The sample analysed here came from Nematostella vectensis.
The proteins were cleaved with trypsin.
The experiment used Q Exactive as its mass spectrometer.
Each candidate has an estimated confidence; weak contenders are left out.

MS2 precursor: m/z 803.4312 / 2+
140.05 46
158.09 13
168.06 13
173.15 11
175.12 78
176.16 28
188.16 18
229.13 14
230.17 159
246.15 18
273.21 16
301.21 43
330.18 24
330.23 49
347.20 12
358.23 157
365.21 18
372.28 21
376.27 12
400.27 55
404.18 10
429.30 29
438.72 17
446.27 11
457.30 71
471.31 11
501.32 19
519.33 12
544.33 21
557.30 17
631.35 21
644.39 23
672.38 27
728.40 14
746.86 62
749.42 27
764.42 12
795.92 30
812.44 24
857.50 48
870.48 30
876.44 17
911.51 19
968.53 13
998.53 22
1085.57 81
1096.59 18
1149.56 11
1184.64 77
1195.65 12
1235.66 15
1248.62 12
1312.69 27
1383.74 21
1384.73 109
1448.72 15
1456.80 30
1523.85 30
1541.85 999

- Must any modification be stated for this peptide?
  Yes, namely a TMT 6/10/11-plex tag on the N-terminus and oxidation on M6.

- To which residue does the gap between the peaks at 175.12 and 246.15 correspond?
  They sit 71.03 apart, and that matches alanine (A) (residue mass 71.04).

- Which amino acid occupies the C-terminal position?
  R, arginine.

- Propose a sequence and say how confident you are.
  [+229.1629]-QVSQGM[+15.9949]VGQVTAR
Certainty: 0.99
Alternative assignments: none

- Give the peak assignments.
  158.09: y1-NH3+, 175.12: y1+, 229.13: y2-NH3+, 230.17: intact tag, 246.15: y2+, 330.18: y3-NH3+, 330.23: a1+, 347.20: y3+, 358.23: b1+, 429.30: a2+, 446.27: y4+, 457.30: b2+, 544.33: b3+, 557.30: y5-NH3+, 631.35: y6+, 644.39: a4+, 672.38: b4+, 812.44: b6-CH4SO+, 870.48: y9-CH4SO+, 876.44: b6+, 911.51: b7-CH4SO+, 968.53: b8-CH4SO+, 998.53: y10-CH4SO+, 1085.57: y11-CH4SO+, 1096.59: b9-CH4SO+, 1149.56: y11+, 1184.64: y12-CH4SO+, 1195.65: b10-CH4SO+, 1248.62: y12+

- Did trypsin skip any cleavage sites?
  Zero missed sites.

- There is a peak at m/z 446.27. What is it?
  m/z 446.27: y4+, the last 4 residues (VTAR), charge 1+.